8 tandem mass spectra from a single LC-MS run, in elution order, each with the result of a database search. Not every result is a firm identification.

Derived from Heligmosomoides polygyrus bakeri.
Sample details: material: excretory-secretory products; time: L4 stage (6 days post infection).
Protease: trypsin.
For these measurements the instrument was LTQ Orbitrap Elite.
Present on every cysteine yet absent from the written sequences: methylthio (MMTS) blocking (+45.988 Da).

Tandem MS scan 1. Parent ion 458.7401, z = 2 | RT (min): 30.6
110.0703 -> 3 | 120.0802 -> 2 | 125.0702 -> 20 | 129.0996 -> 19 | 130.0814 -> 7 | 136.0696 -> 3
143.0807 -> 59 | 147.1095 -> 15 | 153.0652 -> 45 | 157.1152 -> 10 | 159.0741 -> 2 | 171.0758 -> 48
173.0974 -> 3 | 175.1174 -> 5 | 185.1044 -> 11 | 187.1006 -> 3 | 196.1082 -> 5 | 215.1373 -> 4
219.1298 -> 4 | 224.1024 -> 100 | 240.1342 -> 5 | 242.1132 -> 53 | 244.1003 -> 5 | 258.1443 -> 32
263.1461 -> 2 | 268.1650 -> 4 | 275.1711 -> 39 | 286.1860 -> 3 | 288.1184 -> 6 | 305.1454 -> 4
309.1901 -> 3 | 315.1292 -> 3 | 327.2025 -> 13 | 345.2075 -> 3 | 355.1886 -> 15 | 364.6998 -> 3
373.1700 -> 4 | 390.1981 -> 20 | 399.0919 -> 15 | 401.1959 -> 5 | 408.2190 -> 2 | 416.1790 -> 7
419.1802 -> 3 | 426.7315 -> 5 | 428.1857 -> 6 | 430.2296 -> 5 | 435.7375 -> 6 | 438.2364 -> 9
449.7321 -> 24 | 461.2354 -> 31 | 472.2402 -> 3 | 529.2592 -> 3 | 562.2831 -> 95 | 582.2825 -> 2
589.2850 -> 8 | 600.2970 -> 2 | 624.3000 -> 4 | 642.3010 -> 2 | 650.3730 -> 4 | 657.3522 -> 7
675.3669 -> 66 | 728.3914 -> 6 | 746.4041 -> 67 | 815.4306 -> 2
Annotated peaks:
275.1711 → y2
390.1981 → y3
461.2354 → y4
562.2831 → y5
675.3669 → y6
746.4041 → y7
171.0758 → b2
242.1132 → b3
258.1443 → y2-NH3
373.1700 → y3-NH3
657.3522 → y6-H2O
728.3914 → y7-H2O
364.6998 → y7-H2O(2+)
815.4306 → y8-H2O
408.2190 → y8-H2O(2+)
153.0652 → b2-H2O
224.1024 → b3-H2O
438.2364 → b5-H2O
624.3000 → b7-H2O
143.0807 → a2
449.7321 → precursor-H2O(2+)
215.1373 → int(LT)
288.1184 → int(TAD)
315.1292 → int(ADQ)
416.1790 → int(TADQ)
Leading candidate: [Delta:H(2)C(2)]-GSALTADQK
Reliability: 85%
Other contenders: none close
PTMs: an acetaldehyde adduct on the N-terminus
Calculated mass: 915.4662 Da
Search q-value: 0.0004

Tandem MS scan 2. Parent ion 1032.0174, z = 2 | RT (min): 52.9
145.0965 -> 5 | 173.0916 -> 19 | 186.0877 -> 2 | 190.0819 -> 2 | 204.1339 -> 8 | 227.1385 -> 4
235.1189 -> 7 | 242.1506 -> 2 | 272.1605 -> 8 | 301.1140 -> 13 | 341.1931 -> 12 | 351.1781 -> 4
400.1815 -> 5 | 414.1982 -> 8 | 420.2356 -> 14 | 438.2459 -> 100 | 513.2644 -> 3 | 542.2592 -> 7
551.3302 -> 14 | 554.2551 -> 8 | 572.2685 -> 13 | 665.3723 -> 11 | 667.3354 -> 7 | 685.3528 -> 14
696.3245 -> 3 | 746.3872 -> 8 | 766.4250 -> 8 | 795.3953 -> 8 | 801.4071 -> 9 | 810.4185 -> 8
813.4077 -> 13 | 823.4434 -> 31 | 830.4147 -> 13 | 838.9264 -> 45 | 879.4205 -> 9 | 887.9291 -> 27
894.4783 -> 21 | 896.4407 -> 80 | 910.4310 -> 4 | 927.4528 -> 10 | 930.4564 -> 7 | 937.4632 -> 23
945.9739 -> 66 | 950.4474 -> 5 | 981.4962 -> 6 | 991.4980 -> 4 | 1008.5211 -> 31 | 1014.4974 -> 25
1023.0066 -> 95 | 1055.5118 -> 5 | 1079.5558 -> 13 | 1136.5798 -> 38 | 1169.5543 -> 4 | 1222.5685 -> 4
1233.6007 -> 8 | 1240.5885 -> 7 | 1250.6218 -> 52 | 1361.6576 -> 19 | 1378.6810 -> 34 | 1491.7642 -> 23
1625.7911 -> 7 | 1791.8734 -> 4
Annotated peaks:
204.1339 → y2
341.1931 → y3
438.2459 → y4
551.3302 → y5
665.3723 → y6
766.4250 → y7
823.4434 → y8
894.4783 → y9
1008.5211 → y10
1079.5558 → y11
1136.5798 → y12
1250.6218 → y13
1378.6810 → y14
1491.7642 → y15
746.3872 → y15(2+)
810.4185 → y16(2+)
838.9264 → y17(2+)
1791.8734 → y18
896.4407 → y18(2+)
945.9739 → y19(2+)
981.4962 → y20(2+)
173.0916 → b2
272.1605 → b3
572.2685 → b6
685.3528 → b7
813.4077 → b8
927.4528 → b9
1055.5118 → b11
1169.5543 → b12
1240.5885 → b13
1625.7911 → b17
930.4564 → b19(2+)
420.2356 → y4-H2O
991.4980 → y10-NH3
1233.6007 → y13-NH3
1361.6576 → y14-NH3
801.4071 → y16-H2O(2+)
830.4147 → y17-NH3(2+)
887.9291 → y18-NH3(2+)
937.4632 → y19-NH3(2+)
554.2551 → b6-H2O
667.3354 → b7-H2O
795.3953 → b8-H2O
910.4310 → b9-NH3
950.4474 → b20-NH3(2+)
145.0965 → a2
1023.0066 → precursor-H2O(2+)
186.0877 → int(GQ)
235.1189 → int(PH)
242.1506 → int(QL)
301.1140 → int(N[Deamidated]GQ)
400.1815 → int(VN[Deamidated]GQ)
414.1982 → int(N[Deamidated]GQL)
Leading candidate: TAVN[Deamidated]GQLQNGANAGTNLPHGK
Reliability: 99%
Other contenders: none close
PTMs: deamidation on N4
Calculated mass: 2062.0192 Da
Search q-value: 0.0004

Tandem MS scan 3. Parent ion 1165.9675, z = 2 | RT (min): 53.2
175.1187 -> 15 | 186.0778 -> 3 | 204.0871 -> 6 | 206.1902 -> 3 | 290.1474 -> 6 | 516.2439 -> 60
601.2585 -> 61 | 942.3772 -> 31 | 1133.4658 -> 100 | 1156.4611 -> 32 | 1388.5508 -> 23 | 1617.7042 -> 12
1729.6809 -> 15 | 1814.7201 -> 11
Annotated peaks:
175.1187 → y1
290.1474 → y2
516.2439 → y4
1388.5508 → y11
1729.6809 → y14
601.2585 → b5
942.3772 → b8
1814.7201 → b15
1133.4658 → b10-NH3
1156.4611 → precursor-H2O(2+)
Leading candidate: AREEDPEDHAWSM[Oxidation]EDPEDR selected as M+1
Reliability: 60%
Other contenders: AREEDPEDHAW[Oxidation]SMEDPEDR selected as M+1, 25%
Protein's organism: Heligmosomoides polygyrus

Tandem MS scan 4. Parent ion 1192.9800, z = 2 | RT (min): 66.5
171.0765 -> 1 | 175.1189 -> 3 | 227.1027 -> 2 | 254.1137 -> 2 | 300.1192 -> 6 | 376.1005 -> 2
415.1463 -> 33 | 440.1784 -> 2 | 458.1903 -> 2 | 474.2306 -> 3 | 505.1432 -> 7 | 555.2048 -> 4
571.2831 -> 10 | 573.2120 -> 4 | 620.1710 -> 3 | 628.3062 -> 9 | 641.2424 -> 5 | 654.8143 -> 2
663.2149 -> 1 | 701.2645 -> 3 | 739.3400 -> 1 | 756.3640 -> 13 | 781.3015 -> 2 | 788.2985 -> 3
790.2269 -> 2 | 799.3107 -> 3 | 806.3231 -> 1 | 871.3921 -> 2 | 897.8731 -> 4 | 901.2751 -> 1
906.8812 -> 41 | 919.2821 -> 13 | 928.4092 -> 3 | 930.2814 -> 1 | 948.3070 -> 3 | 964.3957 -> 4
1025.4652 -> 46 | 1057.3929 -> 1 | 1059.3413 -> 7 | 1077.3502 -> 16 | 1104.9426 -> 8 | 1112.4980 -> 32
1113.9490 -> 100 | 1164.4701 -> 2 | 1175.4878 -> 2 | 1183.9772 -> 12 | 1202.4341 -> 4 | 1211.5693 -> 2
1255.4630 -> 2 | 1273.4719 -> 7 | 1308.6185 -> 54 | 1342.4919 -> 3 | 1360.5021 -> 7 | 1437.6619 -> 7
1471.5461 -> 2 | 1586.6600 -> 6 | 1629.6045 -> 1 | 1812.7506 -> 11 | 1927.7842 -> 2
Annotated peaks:
175.1189 → y1
474.2306 → y4
571.2831 → y5
628.3062 → y6
756.3640 → y7
871.3921 → y8
928.4092 → y9
1025.4652 → y10
1112.4980 → y11
1211.5693 → y12
1308.6185 → y13
654.8143 → y13(2+)
1437.6619 → y14
1586.6600 → y15
1812.7506 → y17
906.8812 → y17(2+)
1927.7842 → y18
964.3957 → y18(2+)
1113.9490 → y21(2+)
1164.4701 → y22(2+)
458.1903 → b5
573.2120 → b6
799.3107 → b8
948.3070 → b9
1077.3502 → b10
1273.4719 → b12
1360.5021 → b13
1629.6045 → b16
739.3400 → y7-NH3
897.8731 → y17-H2O(2+)
1104.9426 → y21-H2O(2+)
254.1137 → b3-H2O
440.1784 → b5-H2O
555.2048 → b6-H2O
781.3015 → b8-H2O
1059.3413 → b10-H2O
1255.4630 → b12-H2O
1342.4919 → b13-H2O
1183.9772 → precursor-H2O(2+)
171.0765 → int(P[Oxidation]G)
227.1027 → int(PE)
300.1192 → int(P[Oxidation]GE)
376.1005 → int(PEC)
415.1463 → int(P[Oxidation]GED)
505.1432 → int(PECE)
641.2424 → int(P[Oxidation]GEDPE)
701.2645 → int(PECEPV)
Leading candidate: GTP[Oxidation]GEDPECEPVSPGDQGPP[Oxidation]GER
Reliability: 75%
Other contenders: none close

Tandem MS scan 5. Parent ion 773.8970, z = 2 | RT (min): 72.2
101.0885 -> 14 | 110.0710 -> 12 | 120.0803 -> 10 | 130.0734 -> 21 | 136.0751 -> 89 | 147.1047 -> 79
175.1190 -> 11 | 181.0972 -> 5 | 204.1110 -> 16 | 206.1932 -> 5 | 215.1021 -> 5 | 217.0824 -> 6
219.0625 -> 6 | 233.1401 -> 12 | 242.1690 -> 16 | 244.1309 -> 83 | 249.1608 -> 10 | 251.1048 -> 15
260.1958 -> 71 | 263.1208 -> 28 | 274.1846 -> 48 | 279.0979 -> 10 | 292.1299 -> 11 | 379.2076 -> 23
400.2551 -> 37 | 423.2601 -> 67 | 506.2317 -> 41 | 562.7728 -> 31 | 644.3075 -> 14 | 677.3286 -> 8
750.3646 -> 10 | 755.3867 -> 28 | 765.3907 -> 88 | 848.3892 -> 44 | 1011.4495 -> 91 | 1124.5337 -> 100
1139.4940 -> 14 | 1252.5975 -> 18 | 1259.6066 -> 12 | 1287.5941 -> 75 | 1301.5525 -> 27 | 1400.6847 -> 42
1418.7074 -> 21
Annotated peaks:
260.1958 → y2
423.2601 → y3
1418.7074 → y11
379.2076 → b3
848.3892 → b7
1011.4495 → b8
506.2317 → b8(2+)
1124.5337 → b9
562.7728 → b9(2+)
1287.5941 → b10
644.3075 → b10(2+)
1400.6847 → b11
1259.6066 → a10
765.3907 → precursor-NH3(2+)
110.0710 → immonium H
136.0751 → immonium Y
Leading candidate: KP[Oxidation]HPEENYIYLK
Reliability: 60%
Other contenders: KPH[Oxidation]PEENYIYLK, 10%

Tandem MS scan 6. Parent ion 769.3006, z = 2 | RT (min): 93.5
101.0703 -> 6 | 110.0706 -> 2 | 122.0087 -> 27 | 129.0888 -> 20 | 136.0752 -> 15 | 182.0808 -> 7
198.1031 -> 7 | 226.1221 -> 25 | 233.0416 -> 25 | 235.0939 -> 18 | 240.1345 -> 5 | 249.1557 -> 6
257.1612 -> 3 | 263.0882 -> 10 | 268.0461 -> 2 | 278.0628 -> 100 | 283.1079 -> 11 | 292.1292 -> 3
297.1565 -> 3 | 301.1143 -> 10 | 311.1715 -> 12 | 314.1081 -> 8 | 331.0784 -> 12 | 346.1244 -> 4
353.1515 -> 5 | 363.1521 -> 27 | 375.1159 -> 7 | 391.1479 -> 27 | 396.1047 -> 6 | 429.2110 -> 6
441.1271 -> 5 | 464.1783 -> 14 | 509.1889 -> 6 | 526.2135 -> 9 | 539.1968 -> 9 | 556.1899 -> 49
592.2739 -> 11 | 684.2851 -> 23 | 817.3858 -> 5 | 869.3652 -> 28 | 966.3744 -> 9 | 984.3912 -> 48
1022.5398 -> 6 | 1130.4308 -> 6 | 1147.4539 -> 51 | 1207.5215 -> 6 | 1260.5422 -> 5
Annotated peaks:
182.0808 → y1
331.0784 → y2
556.1899 → y4
684.2851 → y5
869.3652 → y7
984.3912 → y8
1147.4539 → y9
1260.5422 → y10
278.0628 → b3
391.1479 → b4
1207.5215 → b11
441.1271 → y3-H2O
966.3744 → y8-H2O
1130.4308 → y9-NH3
101.0703 → a2
363.1521 → a4
235.0939 → int(CL-CO)
257.1612 → int(QK)
263.0882 → int(CL)
301.1143 → int(DGQ)
375.1159 → int(PQC)
429.2110 → int(DGQK)
464.1783 → int(YDGQ)
136.0752 → immonium Y
Leading candidate: GACLYDGQKPQCY
Reliability: 99%
Other contenders: none close
PTMs: only the fixed ones
Calculated mass: 1536.5870 Da
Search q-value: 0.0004
Protein's organism: Heligmosomoides polygyrus

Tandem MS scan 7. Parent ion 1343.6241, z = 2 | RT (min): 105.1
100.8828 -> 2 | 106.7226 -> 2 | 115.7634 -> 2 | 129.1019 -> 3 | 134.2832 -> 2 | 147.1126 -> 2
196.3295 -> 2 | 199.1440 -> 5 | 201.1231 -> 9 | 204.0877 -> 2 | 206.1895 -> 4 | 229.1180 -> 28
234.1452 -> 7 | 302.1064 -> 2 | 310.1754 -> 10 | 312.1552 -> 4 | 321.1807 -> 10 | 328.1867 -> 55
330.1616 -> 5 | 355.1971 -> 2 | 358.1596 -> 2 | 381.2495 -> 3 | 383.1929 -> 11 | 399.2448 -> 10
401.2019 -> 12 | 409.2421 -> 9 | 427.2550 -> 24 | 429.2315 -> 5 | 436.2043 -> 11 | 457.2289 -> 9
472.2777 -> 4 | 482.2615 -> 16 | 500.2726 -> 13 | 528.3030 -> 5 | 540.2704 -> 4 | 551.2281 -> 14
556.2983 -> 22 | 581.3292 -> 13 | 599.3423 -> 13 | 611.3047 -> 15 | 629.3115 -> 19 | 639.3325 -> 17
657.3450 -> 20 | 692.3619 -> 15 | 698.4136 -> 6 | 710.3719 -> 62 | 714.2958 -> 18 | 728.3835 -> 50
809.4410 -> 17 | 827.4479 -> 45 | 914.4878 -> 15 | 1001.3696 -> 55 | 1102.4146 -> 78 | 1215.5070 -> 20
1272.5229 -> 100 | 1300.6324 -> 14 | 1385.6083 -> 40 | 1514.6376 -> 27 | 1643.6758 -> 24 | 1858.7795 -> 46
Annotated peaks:
147.1126 → y1
234.1452 → y2
321.1807 → y3
436.2043 → y4
551.2281 → y5
714.2958 → y6
1001.3696 → y9
1102.4146 → y10
1215.5070 → y11
1272.5229 → y12
1385.6083 → y13
1514.6376 → y14
1643.6758 → y15
1858.7795 → y17
229.1180 → b2
328.1867 → b3
427.2550 → b4
556.2983 → b5
657.3450 → b6
728.3835 → b7
827.4479 → b8
914.4878 → b9
1300.6324 → b12
129.1019 → y1-H2O
310.1754 → b3-H2O
409.2421 → b4-H2O
639.3325 → b6-H2O
710.3719 → b7-H2O
809.4410 → b8-H2O
201.1231 → a2
528.3030 → a5
199.1440 → int(VV)
401.2019 → int(VETA)
429.2315 → int(VVET)
Leading candidate: EVVVETAVSQEELGLTGDDYDDSSK selected as M+1
Reliability: 99%
Other contenders: none close
PTMs: none
Calculated mass: 2684.2188 Da
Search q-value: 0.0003
Protein's organism: Heligmosomoides polygyrus

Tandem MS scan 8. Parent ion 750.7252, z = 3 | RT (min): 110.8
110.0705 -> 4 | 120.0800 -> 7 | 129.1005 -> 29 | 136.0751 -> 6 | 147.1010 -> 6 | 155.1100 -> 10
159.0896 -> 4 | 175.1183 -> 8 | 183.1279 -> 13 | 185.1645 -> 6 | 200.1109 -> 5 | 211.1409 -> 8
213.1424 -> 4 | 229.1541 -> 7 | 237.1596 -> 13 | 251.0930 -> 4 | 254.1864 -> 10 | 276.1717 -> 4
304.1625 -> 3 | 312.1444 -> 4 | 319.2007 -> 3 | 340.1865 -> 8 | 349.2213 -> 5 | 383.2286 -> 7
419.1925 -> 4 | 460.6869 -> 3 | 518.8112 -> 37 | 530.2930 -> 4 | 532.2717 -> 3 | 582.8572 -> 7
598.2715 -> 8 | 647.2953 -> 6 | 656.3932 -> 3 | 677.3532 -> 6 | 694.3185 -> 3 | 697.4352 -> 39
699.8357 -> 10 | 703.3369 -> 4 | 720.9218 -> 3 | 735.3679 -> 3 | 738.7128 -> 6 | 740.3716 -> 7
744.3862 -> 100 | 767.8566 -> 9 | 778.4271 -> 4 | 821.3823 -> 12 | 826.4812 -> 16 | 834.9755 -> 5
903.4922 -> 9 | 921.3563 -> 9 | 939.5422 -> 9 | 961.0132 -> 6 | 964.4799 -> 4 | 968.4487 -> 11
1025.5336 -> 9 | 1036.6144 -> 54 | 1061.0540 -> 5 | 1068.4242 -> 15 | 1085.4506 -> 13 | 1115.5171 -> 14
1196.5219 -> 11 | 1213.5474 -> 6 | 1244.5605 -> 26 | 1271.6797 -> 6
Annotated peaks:
175.1183 → y1
697.4352 → y6
349.2213 → y6(2+)
826.4812 → y7
1036.6144 → y9
518.8112 → y9(2+)
582.8572 → y10(2+)
656.3932 → y11(2+)
778.4271 → y13(2+)
834.9755 → y14(2+)
903.4922 → y15(2+)
961.0132 → y16(2+)
1025.5336 → y17(2+)
1061.0540 → y18(2+)
694.3185 → b6
1085.4506 → b9
1213.5474 → b10
921.3563 → b8-NH3
460.6869 → b8-H2O(2+)
1068.4242 → b9-NH3
1196.5219 → b10-NH3
598.2715 → b10-H2O(2+)
647.2953 → b11-NH3(2+)
703.3369 → b12-H2O(2+)
767.8566 → b13-H2O(2+)
744.3862 → precursor-H2O(3+)
276.1717 → int(FK)
340.1865 → int(PLE)
110.0705 → immonium H
120.0800 → immonium F
Leading candidate: QAEDHLDEFKPLEPLQAIR selected as M+1
Reliability: 99%
Other contenders: none close
PTMs: none
Calculated mass: 2248.1488 Da
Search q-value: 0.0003
Protein's organism: Heligmosomoides polygyrus